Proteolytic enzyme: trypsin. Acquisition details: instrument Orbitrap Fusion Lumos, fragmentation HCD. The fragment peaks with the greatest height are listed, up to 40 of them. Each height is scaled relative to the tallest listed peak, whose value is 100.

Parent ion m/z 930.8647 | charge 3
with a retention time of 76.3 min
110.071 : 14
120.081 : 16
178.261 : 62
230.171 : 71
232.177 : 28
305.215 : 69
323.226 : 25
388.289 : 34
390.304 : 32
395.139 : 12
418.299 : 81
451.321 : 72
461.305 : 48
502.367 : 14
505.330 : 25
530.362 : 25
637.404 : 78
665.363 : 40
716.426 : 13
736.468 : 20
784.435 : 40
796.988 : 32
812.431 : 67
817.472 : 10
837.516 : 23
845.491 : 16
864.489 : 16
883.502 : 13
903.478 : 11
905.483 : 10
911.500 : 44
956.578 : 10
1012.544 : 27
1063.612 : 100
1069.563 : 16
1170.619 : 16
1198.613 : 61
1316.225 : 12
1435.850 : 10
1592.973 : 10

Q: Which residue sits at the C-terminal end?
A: Lysine [K].

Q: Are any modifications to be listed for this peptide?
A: Yes, as follows: a TMTpro tag on the N-terminus, carbamidomethylation on C3, a TMTpro tag on K10 and a TMTpro tag on K16.

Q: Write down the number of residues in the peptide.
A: Peptide length = 16 residues.

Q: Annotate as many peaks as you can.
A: y1 +K[TMTpro] 451.321 | y2 +W 637.404 | y3 +V 736.468 | y4 +T 837.516 | y6 +PE 1063.612 | y8 +PK[TMTpro] 1592.973 | y8^2 796.988 | b1 +[TMTpro]-L 418.299 | b2 +S 505.330 | b3 +C[Carbamidomethyl] 665.363 | b4 +F 812.431 | b5 +V 911.500 | b6 +T 1012.544 | b7 +G 1069.563 | b8 +E 1198.613 | b10^2 +PK[TMTpro] 864.489 | a1 390.304 | a4 784.435 | a5 883.502 | a8 1170.619 | int(SC[Carbamidomethyl]F) 395.139 | int(PK[TMTpro]-CO) 502.367 | int(PK[TMTpro]) 530.362 | int(GEPK[TMTpro]) 716.426 | int(PK[TMTpro]PETV) 956.578 | Imm-F 120.081 | whole tag 305.215

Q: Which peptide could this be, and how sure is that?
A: [TMTpro]-LSC[Carbamidomethyl]FVTGEPK[TMTpro]PETVWK[TMTpro]
ID confidence: 0.99

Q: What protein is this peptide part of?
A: Obscurin (Obscn, A2AAJ9), residues 255 to 270.

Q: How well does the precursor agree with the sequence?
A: With a calculated m/z of 930.8609, the error comes to +4.1 ppm.

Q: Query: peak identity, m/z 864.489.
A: You are looking at b10^2 at m/z 864.489, which corresponds to the first 10 residues (LSCFVTGEPK), charge 2+.

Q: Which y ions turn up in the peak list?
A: y1, y2, y3, y4, y6 and y8.